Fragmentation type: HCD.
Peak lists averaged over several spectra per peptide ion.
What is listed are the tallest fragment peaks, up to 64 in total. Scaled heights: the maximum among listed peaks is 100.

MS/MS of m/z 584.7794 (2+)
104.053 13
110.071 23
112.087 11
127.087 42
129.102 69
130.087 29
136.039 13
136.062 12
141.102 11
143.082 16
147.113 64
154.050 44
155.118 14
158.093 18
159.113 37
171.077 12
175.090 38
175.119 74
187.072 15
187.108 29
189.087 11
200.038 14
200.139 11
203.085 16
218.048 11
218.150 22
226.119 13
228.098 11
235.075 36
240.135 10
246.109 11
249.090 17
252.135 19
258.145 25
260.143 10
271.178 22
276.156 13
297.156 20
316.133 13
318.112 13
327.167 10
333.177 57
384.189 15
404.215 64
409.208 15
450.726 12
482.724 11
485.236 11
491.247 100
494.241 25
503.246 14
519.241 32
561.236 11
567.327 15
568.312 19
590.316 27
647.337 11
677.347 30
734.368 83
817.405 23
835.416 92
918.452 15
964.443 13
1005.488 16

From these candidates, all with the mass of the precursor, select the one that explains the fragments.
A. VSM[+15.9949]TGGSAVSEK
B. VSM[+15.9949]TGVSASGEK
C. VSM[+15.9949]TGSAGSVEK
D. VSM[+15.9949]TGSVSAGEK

D: VSM[+15.9949]TGSVSAGEK. Match counts for b and y ions: 6 for A, 8 for B, 7 for C and 10 for D.

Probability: 0.99
Fragment matches:
- 104.05: immonium M
- 129.10: y1-18
- 130.09: y1-17
- 147.11: y1
- 159.11: a2
- 187.07: internal GE
- 187.11: b2
- 228.10: internal TGS-18
- 235.08: internal SM[+15.9949]
- 246.11: internal TGS
- 249.09: internal M[+15.9949]T
- 258.15: y2-18
- 276.16: y2
- 316.13: b3-18
- 333.18: y3
- 404.22: y4
- 409.21: y9-18^2+
- 482.72: y10-18^2+
- 491.25: y5
- 561.24: b6-18
- 590.32: y6
- 677.35: y7
- 734.37: y8
- 817.41: y9-18
- 835.42: y9
- 918.45: y10-64
- 964.44: y10-18
- 1005.49: y11-64